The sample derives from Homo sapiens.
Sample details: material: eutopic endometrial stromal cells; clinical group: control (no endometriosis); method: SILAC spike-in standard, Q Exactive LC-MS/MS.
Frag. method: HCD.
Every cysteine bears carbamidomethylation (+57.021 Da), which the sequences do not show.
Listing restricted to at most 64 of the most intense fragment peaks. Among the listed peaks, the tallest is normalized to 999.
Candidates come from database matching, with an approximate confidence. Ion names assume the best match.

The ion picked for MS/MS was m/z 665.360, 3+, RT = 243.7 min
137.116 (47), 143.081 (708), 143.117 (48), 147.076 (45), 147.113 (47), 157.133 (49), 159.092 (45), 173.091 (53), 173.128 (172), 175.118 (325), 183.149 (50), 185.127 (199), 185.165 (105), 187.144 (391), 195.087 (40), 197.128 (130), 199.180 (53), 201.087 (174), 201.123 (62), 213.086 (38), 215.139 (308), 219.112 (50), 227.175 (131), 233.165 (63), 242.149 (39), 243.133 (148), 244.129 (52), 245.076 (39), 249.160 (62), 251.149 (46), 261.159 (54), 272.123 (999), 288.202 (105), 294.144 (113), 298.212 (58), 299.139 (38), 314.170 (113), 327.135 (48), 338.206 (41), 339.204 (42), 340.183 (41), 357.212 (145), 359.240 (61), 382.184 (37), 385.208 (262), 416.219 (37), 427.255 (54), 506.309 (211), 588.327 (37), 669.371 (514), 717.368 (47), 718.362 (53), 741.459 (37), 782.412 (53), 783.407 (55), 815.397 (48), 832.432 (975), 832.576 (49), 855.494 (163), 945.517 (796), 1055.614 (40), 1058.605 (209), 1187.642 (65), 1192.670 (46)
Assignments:
m/z 175.118: y1
m/z 272.123: int. AAE
m/z 288.202: y2
m/z 314.170: int. AEI
m/z 359.240: y3
m/z 385.208: int. AAEI
m/z 427.255: int. AEIL
m/z 506.309: y4
m/z 669.371: y5
m/z 718.362: b6-H2O
m/z 815.397: y6-NH3
m/z 832.432: y6
m/z 945.517: y7
m/z 1058.605: y8
m/z 1187.642: y9
Suggested sequence: [+42.0106]-ESHLRAAEILYYFALR
Confidence in the match: 0.90
Modifications: acetylation on the N-terminus
Elemental formula: C93H140N24O25
Monoisotopic mass: 1993.0421 Da
From protein: Alpha-mannosidase 2 (MAN2A1, Q16706)
Organism: Homo sapiens
Observed mass: 1993.058 Da